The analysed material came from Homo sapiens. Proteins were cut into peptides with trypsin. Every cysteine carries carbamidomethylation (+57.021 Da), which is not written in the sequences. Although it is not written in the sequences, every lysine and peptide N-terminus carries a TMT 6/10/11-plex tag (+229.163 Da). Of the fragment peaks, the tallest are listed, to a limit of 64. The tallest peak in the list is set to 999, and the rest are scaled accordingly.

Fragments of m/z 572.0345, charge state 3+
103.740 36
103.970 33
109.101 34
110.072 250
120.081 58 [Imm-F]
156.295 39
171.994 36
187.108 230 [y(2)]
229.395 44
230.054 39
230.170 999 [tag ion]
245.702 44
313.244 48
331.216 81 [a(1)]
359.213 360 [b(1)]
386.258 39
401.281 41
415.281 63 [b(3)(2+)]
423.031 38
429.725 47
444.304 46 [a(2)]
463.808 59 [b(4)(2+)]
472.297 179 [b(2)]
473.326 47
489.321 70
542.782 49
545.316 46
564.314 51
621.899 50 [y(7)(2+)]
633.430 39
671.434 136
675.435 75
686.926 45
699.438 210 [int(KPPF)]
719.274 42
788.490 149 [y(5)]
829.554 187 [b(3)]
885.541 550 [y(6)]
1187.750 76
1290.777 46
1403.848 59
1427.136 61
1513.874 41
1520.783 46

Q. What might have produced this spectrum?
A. EIKPPFKPA
Reliability: confident, 99%
Could also be: -

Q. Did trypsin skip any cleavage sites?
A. No missed sites.

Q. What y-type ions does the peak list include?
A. y2, y5, y6 and y7.